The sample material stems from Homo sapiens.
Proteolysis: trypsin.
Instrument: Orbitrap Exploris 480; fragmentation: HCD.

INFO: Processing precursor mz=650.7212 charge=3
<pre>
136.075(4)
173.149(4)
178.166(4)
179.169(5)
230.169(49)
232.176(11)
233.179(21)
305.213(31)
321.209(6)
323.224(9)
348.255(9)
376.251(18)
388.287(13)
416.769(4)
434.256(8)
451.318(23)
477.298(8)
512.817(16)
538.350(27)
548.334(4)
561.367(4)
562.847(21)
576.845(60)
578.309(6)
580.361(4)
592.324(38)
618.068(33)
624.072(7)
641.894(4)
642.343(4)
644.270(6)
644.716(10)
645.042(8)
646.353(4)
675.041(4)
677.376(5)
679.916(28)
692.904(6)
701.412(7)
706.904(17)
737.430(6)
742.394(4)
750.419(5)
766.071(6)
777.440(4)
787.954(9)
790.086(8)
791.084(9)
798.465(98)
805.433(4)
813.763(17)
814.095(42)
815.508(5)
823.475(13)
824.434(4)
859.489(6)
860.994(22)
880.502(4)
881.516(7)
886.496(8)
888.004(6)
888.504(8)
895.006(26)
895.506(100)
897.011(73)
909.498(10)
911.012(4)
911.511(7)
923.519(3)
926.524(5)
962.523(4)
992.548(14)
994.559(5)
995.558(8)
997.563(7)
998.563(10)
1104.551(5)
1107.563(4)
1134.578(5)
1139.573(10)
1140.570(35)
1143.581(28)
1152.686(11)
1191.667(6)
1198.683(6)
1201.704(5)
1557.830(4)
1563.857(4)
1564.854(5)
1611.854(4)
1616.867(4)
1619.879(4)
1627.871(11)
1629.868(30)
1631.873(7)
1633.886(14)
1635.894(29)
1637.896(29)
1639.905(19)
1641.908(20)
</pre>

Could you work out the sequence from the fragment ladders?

Taking the precursor at m/z 650.7212 with its charge of 3+, we get a neutral mass of 1949.142 Da.

y ladder as read from the C-terminus, with water plus a proton (19.018) as the base:
y1 451.318: +432.300 = K(+304.21)
y2 538.350: +87.032 = S
y3 701.412: +163.062 = Y
y4 798.465: +97.053 = P
y5 926.524: +128.059 = Q
Whole peptide (MH+) minus the last y ion: 1023.63 = residues not identified by this step

From the N-terminus, the b series, with one proton (1.007) as its origin:
b1 376.251: +375.244 = A with the terminal +304.21
b2 477.298: +101.047 = T
b3 592.324: +115.026 = D
b5 1152.686: +560.362 = maybe K(+304.21) + Q; order not shown

Joining the ladders at b 592.324 and y 926.524: 432.31 = K(+304.21)

The peptide comes out as [+304.2071]-ATDK[+304.2071]QPYSK[+304.2071], calculated mass 1949.140 Da.

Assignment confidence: 99%
Fragment ions:
m/z 798.465: y4
m/z 576.845: b5^2+
m/z 592.324: b3
m/z 305.213: tag ion
m/z 679.916: y6^2+
m/z 538.350: y2
m/z 451.318: y1
m/z 376.251: b1
m/z 706.904: b7^2+
m/z 512.817: b4^2+
m/z 1152.686: b5
m/z 909.498: y5-17
m/z 644.716: p-18^3+
m/z 787.954: y8^2+
m/z 348.255: a1
m/z 477.298: b2
m/z 645.042: p-17^3+
m/z 701.412: y3
m/z 737.430: y7^2+
m/z 750.419: b8^2+
m/z 926.524: y5
m/z 136.075: Imm-Y
m/z 777.440: internal TDK[+304.2071]Q